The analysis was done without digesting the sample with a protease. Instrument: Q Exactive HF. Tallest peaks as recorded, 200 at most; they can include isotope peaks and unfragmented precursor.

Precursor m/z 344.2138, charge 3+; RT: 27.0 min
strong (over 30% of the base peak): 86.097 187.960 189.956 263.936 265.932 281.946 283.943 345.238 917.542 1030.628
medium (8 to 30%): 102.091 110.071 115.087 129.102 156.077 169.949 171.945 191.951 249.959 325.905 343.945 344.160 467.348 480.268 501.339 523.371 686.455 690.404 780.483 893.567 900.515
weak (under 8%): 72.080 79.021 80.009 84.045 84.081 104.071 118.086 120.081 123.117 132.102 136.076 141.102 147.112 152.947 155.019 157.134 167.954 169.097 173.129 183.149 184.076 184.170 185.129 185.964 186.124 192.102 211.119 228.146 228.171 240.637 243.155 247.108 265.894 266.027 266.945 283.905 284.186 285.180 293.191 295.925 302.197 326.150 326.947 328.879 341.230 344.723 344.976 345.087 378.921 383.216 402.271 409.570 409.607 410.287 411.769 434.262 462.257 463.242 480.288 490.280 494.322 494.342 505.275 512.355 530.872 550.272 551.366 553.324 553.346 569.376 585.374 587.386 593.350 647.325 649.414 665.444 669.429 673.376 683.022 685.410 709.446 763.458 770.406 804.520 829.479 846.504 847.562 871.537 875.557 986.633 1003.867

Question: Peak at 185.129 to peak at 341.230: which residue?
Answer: The residue matching the gap of 156.101 is arginine (R), residue mass 156.101.

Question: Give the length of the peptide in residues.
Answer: Residue count: 9.

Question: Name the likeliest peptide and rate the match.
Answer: IARPLPRAH
Confidence: 99%
Other contenders: nothing close

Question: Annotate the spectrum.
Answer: 156.077 (y1) | 383.216 (y3) | 480.268 (y4) | 240.637 (y4²⁺) | 593.350 (y5) | 690.404 (y6) | 846.504 (y7) | 917.542 (y8) | 185.129 (b2) | 341.230 (b3) | 551.366 (b5) | 804.520 (b7) | 875.557 (b8) | 462.257 (y4-H2O) | 463.242 (y4-NH3) | 673.376 (y6-NH3) | 829.479 (y7-NH3) | 900.515 (y8-NH3) | 157.134 (a2) | 523.371 (a5) | 847.562 (a8) | 1030.628 (precursor) | 86.097 (imm(L/I)) | 110.071 (imm(H))

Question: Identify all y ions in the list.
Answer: y1, y3, y4, y5, y6, y7 and y8.